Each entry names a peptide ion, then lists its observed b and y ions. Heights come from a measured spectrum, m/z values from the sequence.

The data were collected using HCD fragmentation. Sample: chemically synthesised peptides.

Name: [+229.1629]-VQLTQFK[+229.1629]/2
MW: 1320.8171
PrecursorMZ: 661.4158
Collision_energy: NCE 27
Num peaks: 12
329.239 100 b1
376.276 45 y1
457.297 59 b2
523.344 42 y2
570.381 47 b3
651.403 26 y3
671.429 29 b4
752.450 51 y4
799.488 24 b5
865.534 31 y5
946.556 17 b6
993.593 77 y6

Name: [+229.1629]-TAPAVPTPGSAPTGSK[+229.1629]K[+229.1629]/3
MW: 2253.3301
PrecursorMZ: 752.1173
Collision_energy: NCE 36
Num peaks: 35
331.218 22 b1
376.276 8 y1
402.255 47 b2
410.786 2 y3^2
439.297 5 y4^2
499.308 2 b3
538.347 56 y6^2
570.345 48 b4
573.866 13 y7^2
617.382 7 y8^2
645.893 2 y9^2
669.413 100 b5
694.419 95 y10^2
733.534 3 y2
744.943 7 y11^2
766.466 2 b6
793.469 60 y12^2
820.566 3 y3
843.004 6 y13^2
867.514 29 b7
877.587 8 y4
927.048 16 y15^2
940.038 2 b16^2
962.567 3 y16^2
978.635 7 y5
1021.588 1 b9
1075.688 53 y6
1108.620 4 b10
1146.725 7 y7
1179.657 6 b11
1233.757 7 y8
1290.778 6 y9
1387.831 22 y10
1488.879 3 y11
1585.931 11 y12

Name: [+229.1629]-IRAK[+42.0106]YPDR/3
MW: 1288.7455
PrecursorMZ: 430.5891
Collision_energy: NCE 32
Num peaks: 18
175.119 84 y1
194.103 7 y3^2
250.181 7 b2^2
275.635 2 y4^2
285.700 2 b3^2
290.146 3 y2
343.254 4 b1
370.753 11 b4^2
387.199 47 y3
452.284 22 b5^2
474.257 3 y7^2
500.811 4 b6^2
550.262 22 y4
558.324 100 b7^2
570.393 41 b3
720.367 3 y5
791.405 5 y6
903.561 2 b5

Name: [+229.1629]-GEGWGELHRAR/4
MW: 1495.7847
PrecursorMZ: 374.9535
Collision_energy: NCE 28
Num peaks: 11
175.119 2 y1
270.162 2 y4^2
280.160 3 y7^3
287.192 4 b1
326.704 12 y5^2
391.225 7 y6^2
416.234 11 b2
419.736 100 y7^2
473.256 25 b3
512.775 6 y8^2
541.286 2 y9^2

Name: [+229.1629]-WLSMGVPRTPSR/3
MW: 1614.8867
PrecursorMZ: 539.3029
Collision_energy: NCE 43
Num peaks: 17
175.119 100 y1
357.206 12 y6^2
359.204 27 y3
406.741 4 y7^2
416.250 41 b1
435.251 4 y8^2
460.251 27 y4
529.334 42 b2
544.287 11 y10^2
578.829 9 b8^2
600.830 17 y11^2
616.366 71 b3
713.405 12 y6
721.395 9 b11^2
747.406 19 b4
804.428 67 b5
903.496 7 b6

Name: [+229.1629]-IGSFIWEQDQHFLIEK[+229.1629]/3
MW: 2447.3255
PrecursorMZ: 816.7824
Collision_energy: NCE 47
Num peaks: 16
343.254 32 b1
376.276 57 y1
400.276 20 b2
487.308 72 b3
505.318 48 y2
618.402 31 y3
634.376 100 b4
731.486 22 y4
747.460 65 b5
878.555 12 y5
933.540 14 b6
1015.614 1 y6
1062.582 9 b7
1190.641 2 b8
1305.668 6 b9
1433.726 1 b10

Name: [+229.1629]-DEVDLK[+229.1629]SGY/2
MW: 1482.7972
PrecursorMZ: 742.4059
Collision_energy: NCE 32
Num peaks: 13
345.197 37 b1
474.240 35 b2
573.308 18 b3
579.842 34 b6^2
623.358 19 b7^2
651.869 19 b8^2
683.393 20 y4
688.335 100 b4
796.477 78 y5
801.419 25 b5
911.504 25 y6
1010.572 22 y7
1139.615 24 y8

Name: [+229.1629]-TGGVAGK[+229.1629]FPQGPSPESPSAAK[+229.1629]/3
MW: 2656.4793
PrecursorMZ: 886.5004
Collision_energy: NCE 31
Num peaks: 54
331.218 19 b1
351.721 4 y5^2
376.276 30 y1
388.239 6 b2
395.237 4 y6^2
445.261 7 b3
447.313 19 y2
508.285 19 y8^2
515.326 30 b7^2
518.350 11 y3
544.329 20 b4
551.801 1 y9^2
588.861 100 b8^2
600.327 8 y10^2
605.382 8 y4
615.366 18 b5
628.838 17 y11^2
637.387 6 b9^2
672.388 5 b6
692.867 1 y12^2
701.416 98 b10^2
702.435 77 y5
729.927 73 b11^2
741.393 49 y13^2
778.453 5 b12^2
789.467 46 y6
814.928 11 y14^2
821.969 81 b13^2
870.496 2 b14^2
918.509 6 y7
935.017 44 b15^2
978.533 45 b16^2
993.557 5 y15^2
1015.562 58 y8
1022.067 16 y16^2
1027.060 1 b17^2
1029.646 16 b7
1057.586 18 y17^2
1070.576 5 b18^2
1102.594 8 y9
1106.094 9 b19^2
1107.120 5 y18^2
1135.631 5 y19^2
1141.613 10 b20^2
1164.142 17 y20^2
1176.714 30 b8
1199.647 25 y10
1256.668 34 y11
1384.727 3 y12
1401.825 8 b10
1458.847 7 b11
1481.780 27 y13
1628.848 4 y14
1642.932 4 b13

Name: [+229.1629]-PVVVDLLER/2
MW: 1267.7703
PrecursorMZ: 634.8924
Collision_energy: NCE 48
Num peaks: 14
175.119 100 y1
304.162 11 y2
327.223 3 b1
417.246 6 y3
426.291 38 b2
525.360 30 b3
530.330 50 y4
624.428 7 b4
645.357 3 y5
739.455 47 b5
744.425 2 y6
843.493 3 y7
852.539 4 b6
942.562 2 y8

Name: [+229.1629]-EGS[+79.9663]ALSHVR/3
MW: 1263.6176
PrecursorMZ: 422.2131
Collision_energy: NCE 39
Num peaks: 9
175.119 47 y1
206.127 45 y3^2
249.643 25 y4^2
274.187 44 y2
359.213 16 b1
411.246 41 y3
416.234 22 b2
498.278 100 y4
611.362 10 y5